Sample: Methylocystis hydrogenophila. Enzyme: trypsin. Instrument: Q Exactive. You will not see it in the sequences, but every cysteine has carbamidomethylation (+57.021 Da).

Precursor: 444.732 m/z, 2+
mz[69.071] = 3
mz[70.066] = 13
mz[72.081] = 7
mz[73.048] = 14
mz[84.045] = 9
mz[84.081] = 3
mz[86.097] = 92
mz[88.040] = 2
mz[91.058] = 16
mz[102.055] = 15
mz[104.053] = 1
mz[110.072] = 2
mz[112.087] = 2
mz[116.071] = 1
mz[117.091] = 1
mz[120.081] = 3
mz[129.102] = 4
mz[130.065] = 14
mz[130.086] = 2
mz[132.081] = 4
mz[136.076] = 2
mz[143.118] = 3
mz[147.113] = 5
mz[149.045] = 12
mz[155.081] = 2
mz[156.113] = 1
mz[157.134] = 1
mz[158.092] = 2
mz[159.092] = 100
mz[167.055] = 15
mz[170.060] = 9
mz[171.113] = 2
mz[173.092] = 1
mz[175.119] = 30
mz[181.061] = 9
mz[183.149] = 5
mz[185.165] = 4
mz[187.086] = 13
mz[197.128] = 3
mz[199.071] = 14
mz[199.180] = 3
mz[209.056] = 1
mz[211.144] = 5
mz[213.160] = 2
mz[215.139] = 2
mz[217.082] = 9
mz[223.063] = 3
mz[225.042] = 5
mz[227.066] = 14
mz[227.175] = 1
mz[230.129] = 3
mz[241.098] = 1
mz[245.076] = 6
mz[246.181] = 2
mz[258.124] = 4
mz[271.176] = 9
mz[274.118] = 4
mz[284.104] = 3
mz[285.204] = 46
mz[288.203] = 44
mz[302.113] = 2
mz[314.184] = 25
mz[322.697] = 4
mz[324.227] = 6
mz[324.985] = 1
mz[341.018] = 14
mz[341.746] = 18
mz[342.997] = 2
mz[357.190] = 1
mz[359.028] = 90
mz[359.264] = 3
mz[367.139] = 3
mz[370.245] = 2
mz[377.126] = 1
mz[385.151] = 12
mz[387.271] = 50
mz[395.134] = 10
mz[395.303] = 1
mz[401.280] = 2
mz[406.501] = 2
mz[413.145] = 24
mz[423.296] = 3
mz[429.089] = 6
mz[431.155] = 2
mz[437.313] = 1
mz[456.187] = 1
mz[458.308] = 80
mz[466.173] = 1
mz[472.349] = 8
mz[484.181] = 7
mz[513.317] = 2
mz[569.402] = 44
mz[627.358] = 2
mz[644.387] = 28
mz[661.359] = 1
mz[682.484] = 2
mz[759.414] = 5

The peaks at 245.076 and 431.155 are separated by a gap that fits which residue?
A residue mass of 186.079, that of tryptophan (W), matches the observed gap of 186.079.

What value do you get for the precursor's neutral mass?
The expression (m/z − 1.00728) × 2 evaluates to 887.449 Da.

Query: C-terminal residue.
Arginine, symbol R.

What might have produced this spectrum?
EDWAVLR
Reliability: high

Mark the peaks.
ion	m/z
V immonium	72.08
E-H2O immonium	84.05
L/I immonium	86.10
D immonium	88.04
a1	102.06
R-NH3 immonium	112.09
AV-CO internal	143.12
y1-NH3	158.09
W immonium	159.09
AV internal	171.11
y1	175.12
VL-CO internal	185.17
VL internal	213.16
a2	217.08
b2-H2O	227.07
WA-CO internal	230.13
b2	245.08
WA internal	258.12
y2-NH3	271.18
DW-CO internal	274.12
y2	288.20
DW internal	302.11
y5-NH3^2	314.18
y5^2	322.70
WAV internal	357.19
y3-NH3	370.25
y3	387.27
b3-H2O	413.15
b3	431.16
y4	458.31
b4-H2O	484.18
y5-NH3	627.36
y5	644.39
y6	759.41

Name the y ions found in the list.
y1, y2, y3, y4, y5 and y6.

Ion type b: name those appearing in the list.
b2 and b3.